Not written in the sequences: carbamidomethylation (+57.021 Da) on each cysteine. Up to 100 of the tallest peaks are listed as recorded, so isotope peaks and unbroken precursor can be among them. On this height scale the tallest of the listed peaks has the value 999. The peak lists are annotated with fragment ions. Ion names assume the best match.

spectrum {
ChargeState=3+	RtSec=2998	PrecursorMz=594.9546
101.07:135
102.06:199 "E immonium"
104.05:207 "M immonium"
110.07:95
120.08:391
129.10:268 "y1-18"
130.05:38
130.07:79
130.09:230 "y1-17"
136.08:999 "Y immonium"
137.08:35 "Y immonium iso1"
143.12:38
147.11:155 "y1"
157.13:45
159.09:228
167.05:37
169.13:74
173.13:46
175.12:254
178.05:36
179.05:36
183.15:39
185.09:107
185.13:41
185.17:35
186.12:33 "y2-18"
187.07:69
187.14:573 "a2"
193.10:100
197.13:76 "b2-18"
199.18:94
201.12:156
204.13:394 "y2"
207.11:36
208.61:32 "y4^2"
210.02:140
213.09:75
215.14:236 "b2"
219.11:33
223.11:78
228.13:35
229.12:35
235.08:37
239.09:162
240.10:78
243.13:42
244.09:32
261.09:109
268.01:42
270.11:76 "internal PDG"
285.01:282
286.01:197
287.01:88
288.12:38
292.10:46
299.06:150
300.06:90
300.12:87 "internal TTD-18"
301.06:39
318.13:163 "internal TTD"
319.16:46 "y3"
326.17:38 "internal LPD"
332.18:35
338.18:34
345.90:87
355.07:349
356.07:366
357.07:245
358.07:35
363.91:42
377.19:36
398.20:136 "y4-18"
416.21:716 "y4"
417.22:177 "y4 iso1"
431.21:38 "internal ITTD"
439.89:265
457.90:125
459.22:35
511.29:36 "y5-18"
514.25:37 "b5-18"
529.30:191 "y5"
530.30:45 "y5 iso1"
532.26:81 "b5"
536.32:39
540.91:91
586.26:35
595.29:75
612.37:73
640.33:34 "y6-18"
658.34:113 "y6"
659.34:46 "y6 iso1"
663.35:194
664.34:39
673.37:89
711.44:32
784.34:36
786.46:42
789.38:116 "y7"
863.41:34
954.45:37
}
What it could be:
* TITTDIEGYMELPDGK [99%]
Backbone bonds with an ion: 9 of 15
Protein: Cilia- and flagella-associated protein 44 (CFAP44, Q96MT7)
Protein positions: 320-335
Species: Homo sapiens
Measured neutral mass: 1781.842 Da
Stretches of unproven order: T1-I2, T3-D5, I6-Y9

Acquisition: Sample origin: Homo sapiens. Sample details: material: ejaculated spermatozoa. Protein cleavage by trypsin. Tandem mass spectra were obtained by HCD.